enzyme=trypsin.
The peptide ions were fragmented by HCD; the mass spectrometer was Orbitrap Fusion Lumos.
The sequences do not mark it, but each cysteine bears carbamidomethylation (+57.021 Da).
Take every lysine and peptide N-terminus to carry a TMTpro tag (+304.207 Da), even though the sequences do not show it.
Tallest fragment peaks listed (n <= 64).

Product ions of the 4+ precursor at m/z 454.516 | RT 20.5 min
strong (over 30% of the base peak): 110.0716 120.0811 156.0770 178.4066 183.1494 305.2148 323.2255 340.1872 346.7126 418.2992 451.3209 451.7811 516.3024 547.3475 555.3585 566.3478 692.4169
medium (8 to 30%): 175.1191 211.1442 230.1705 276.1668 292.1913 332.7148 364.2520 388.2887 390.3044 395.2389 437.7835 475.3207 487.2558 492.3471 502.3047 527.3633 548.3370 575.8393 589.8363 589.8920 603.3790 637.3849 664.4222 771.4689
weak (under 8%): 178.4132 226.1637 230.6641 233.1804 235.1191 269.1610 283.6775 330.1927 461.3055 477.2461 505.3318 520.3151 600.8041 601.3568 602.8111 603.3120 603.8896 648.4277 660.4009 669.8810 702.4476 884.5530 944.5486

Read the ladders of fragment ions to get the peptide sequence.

Precursor m/z 454.516 at 4+ works out to 1814.035 Da neutral mass.

From a start of water plus a proton (19.018), the y ions read from the C-terminal end:
y1 451.3209: +432.3031 = K(+304.21)
y2 566.3478: +115.0269 = D
y3 637.3849: +71.0371 = A
From the last y ion to the whole peptide (MH+): 1177.66 = a gap (residues unknown)

b series | from N-terminus | start H+ (1.007):
b1 418.2992: +417.2919 = L/I with the terminal +304.21
b2 555.3585: +137.0593 = H
b3 692.4169: +137.0584 = H

b 692.4169 plus y 637.3849 differs from the neutral mass plus two protons by 486.25 = a gap (residues unknown)

Combined: LHH(486.25 Da)ADK. These steps give only the mass of each gap. Any L could be I.

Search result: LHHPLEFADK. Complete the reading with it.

486.25 Da is PLEF, whose residues add up to 486.248.
Its calculated mass is 1814.034 Da, and the precursor gives 1814.035.

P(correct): 0.99
Annotated peaks: immonium H 110.07, immonium F 120.08, int(PL-CO) 183.15, int(PL) 211.14, y1 2+ 226.16, int(HP) 235.12, y2 2+ 283.68, whole tag 305.21, int(PLE) 340.19, b3 2+ 346.71, a1 390.30, b4 2+ 395.24, b1 418.30, y1 451.32, b5 2+ 451.78, int(HPLE) 477.25, int(PLEF) 487.26, b6 2+ 516.30, a2 527.36, y2-H2O 548.34, b2 555.36, y2 566.35, b7 2+ 589.84, y3 637.38, a3 664.42, b3 692.42